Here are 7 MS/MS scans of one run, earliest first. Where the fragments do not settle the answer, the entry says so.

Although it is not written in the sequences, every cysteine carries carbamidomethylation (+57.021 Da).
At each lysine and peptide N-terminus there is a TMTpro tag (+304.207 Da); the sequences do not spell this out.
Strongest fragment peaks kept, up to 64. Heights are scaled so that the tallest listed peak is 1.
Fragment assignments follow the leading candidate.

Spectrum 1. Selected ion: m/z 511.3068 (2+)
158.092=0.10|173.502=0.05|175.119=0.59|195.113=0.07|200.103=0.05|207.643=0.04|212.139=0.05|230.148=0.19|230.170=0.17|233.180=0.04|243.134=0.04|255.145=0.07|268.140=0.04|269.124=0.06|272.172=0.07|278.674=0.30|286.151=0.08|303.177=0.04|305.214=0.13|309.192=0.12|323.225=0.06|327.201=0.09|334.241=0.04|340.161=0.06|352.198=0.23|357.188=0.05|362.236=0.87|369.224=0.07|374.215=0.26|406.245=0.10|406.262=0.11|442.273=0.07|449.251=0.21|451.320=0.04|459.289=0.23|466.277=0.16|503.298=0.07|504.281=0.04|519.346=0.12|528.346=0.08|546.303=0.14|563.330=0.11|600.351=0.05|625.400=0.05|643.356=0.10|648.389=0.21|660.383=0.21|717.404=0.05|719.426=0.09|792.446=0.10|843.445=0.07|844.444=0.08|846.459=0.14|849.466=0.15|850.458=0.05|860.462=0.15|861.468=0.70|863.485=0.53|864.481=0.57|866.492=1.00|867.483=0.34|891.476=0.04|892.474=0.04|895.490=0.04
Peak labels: y1 (175.119) | y2 (272.172) | y3 (369.224) | y4 (466.277) | y5 (563.330) | y6 (660.383) | b1 (362.236) | b2 (459.289) | y1-NH3 (158.092) | y2-NH3 (255.145) | y3-NH3 (352.198) | y4-NH3 (449.251) | y5-NH3 (546.303) | y6-NH3 (643.356) | a1 (334.241) | a3 (528.346) | cleaved tag (305.214)
Sequence: GPPPPPR (probable)
Elemental formula: C41[13C]7H77N11[15N]2O11
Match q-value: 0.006
Neutral mass: 1020.599 Da
Order taken from the database: none

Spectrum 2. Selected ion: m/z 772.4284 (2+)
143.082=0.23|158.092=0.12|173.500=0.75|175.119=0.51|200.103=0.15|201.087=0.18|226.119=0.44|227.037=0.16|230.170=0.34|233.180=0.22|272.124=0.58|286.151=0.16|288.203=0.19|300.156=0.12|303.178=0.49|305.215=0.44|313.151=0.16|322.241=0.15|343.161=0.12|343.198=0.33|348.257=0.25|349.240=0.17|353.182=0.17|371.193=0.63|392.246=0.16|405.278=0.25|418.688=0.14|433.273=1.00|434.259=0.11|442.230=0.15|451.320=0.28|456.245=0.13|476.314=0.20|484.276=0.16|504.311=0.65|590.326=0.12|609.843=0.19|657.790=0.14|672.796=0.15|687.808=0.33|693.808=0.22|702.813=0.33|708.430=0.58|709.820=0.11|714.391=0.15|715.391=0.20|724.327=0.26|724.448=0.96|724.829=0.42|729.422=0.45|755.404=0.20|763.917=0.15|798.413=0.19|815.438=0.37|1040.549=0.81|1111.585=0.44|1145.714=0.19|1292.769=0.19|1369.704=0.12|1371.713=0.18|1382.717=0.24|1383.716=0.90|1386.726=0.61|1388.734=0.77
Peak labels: y1 (175.119) | y2 (303.178) | y5 (590.326) | y7 (815.438) | y9 (1040.549) | y10 (1111.585) | b1 (433.273) | b2 (504.311) | b4 (729.422) | y1-NH3 (158.092) | y2-NH3 (286.151) | y7-NH3 (798.413) | a1 (405.278) | a2 (476.314) | precursor-NH3++ (763.917) | int(PQS) (313.151) | cleaved tag (305.215)
Sequence: QAPQPQSSLQR (probable)
Elemental formula: C59[13C]7H111N19[15N]2O21
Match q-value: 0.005
Neutral mass: 1542.842 Da
Order taken from the database: P3-Q4, P5-Q6, S7-L9

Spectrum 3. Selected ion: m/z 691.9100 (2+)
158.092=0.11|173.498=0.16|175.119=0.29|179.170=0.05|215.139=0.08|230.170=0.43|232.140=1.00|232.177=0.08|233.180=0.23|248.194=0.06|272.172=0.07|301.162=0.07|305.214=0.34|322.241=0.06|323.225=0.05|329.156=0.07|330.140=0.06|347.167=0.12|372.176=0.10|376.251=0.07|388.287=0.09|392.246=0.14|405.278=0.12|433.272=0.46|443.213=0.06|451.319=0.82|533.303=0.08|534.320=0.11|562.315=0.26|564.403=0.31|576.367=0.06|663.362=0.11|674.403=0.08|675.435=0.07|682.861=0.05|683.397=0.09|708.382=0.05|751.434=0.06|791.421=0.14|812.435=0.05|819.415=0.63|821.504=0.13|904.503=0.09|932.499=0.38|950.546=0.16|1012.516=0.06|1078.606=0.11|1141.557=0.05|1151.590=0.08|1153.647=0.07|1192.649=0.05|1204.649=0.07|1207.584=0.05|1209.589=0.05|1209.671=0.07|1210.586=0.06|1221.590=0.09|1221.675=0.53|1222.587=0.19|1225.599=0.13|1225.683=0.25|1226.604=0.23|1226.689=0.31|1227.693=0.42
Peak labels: no assignments
Sequence: unidentified
Neutral mass: 1381.805 Da

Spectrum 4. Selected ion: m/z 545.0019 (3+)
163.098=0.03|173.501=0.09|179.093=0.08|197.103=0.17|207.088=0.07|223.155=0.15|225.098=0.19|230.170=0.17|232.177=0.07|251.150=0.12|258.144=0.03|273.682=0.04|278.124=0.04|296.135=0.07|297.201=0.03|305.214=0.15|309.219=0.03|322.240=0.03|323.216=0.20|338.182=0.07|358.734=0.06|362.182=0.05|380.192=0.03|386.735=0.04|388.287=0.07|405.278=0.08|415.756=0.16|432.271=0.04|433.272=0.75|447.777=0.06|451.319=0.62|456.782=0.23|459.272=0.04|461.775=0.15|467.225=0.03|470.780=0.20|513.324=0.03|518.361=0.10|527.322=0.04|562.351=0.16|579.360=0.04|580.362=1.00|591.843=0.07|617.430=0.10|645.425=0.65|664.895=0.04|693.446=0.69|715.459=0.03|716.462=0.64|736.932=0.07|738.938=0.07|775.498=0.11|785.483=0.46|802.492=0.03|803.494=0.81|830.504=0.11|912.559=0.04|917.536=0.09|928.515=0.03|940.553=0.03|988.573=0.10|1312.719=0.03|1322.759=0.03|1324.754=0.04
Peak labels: y1 (451.319) | y2 (580.362) | y3 (693.446) | y4 (830.504) | y4++ (415.756) | y5 (917.536) | y5++ (459.272) | b4 (716.462) | b5 (803.494) | b6 (940.553) | b6++ (470.780) | b7++ (527.322) | b8++ (591.843) | y2-H2O (562.351) | b5-H2O (785.483) | b6-H2O++ (461.775) | a5 (775.498) | a6 (912.559) | int(SH-CO) (197.103) | int(SH-H2O) (207.088) | int(HI-CO) (223.155) | int(SH) (225.098) | int(HI) (251.150) | int(LSH) (338.182) | int(HIE-H2O) (362.182) | int(HIE) (380.192) | int(SHIE) (467.225) | cleaved tag (305.214)
Sequence: GQLLSHIEK (probable)
Elemental formula: C61[13C]14H127N15[15N]4O20
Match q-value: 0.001
Neutral mass: 1631.984 Da
Order taken from the database: G1-L4

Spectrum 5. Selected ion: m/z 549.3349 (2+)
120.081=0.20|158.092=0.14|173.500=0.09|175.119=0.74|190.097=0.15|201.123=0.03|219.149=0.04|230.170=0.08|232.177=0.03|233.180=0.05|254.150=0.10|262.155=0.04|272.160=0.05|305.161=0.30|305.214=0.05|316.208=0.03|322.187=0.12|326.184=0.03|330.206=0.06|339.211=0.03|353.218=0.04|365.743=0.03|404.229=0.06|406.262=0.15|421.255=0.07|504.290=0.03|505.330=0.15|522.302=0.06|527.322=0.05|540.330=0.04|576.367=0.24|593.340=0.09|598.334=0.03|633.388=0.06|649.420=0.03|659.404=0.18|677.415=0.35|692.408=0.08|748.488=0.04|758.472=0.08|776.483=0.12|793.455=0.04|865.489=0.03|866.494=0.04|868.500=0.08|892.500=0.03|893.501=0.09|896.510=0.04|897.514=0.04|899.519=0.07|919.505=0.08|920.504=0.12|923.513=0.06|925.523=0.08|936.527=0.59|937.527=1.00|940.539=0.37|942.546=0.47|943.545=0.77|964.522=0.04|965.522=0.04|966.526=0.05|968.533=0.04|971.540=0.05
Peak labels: y1 (175.119) | y2 (322.187) | y4 (522.302) | y5 (593.340) | y6 (692.408) | b1 (406.262) | b2 (505.330) | b3 (576.367) | b5 (776.483) | y1-NH3 (158.092) | y2-NH3 (305.161) | y4-H2O (504.290) | b5-H2O (758.472) | a5 (748.488) | precursor-H2O++ (540.330) | int(ASL-H2O) (254.150) | int(ASL) (272.160) | imm F (120.081) | cleaved tag (305.214)
Sequence: TVASLFR (uncertain)
Neutral mass: 1096.655 Da

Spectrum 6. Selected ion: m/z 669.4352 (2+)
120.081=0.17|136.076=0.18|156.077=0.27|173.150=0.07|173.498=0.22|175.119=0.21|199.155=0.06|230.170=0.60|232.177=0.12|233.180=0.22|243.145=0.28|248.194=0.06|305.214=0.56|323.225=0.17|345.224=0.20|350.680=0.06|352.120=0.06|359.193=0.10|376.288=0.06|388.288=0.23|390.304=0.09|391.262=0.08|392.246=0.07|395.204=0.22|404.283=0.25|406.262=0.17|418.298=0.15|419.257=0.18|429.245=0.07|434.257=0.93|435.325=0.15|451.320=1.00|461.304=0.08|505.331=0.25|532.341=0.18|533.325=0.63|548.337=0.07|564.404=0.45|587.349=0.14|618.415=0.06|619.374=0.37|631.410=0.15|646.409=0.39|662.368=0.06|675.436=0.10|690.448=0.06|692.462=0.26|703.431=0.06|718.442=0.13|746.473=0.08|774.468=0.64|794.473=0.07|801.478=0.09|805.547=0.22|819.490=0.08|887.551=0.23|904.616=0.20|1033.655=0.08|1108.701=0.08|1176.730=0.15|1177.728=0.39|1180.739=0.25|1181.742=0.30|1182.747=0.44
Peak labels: y1 (451.320) | y2 (564.404) | y4 (692.462) | y5 (805.547) | y6 (904.616) | b1 (434.257) | b2 (533.325) | b3 (646.409) | b4 (703.431) | b5 (774.468) | b6 (887.551) | y4-NH3 (675.436) | a1 (406.262) | a2 (505.331) | a3 (618.415) | a5 (746.473) | cleaved tag (305.214)
Sequence: EVIGAIK (uncertain); alternatively EVLGALK (uncertain)
Neutral mass: 1336.856 Da

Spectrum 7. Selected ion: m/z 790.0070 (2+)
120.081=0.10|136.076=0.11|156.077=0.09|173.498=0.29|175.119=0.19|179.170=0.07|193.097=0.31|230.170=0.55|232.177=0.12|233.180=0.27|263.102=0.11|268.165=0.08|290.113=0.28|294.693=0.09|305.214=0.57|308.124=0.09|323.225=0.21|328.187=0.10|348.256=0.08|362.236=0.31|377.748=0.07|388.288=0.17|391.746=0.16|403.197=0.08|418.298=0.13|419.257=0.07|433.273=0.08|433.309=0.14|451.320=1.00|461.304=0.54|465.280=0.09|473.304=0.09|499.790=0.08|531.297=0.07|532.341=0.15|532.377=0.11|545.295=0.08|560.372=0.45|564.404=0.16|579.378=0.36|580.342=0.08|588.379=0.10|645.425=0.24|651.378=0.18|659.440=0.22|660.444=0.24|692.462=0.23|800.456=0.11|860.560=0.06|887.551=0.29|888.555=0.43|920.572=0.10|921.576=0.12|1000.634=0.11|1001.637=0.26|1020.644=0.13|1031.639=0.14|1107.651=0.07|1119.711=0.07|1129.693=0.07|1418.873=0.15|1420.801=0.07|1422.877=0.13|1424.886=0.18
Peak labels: y1 (451.320) | y2 (579.378) | y3 (692.462) | y5 (920.572) | b1 (362.236) | b2 (461.304) | b3 (560.372) | b4 (659.440) | b6 (887.551) | b7 (1000.634) | y6-H2O (1001.637) | a2 (433.309) | a3 (532.377) | int(VVE) (328.187) | cleaved tag (305.214) | y5 isotope (921.576)
Sequence: GVVVEVIQK (probable)
Elemental formula: C60[13C]14H129N13[15N]4O19
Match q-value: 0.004
Neutral mass: 1577.999 Da
Order taken from the database: E5-V6

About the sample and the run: The sample originates from Rattus norvegicus. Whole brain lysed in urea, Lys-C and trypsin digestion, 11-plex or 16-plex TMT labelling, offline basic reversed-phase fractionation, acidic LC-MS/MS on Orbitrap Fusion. Conditions of this sample: material: whole brain. Proteolysis: trypsin. Instrument used: Orbitrap Fusion. Fragmentation used: HCD.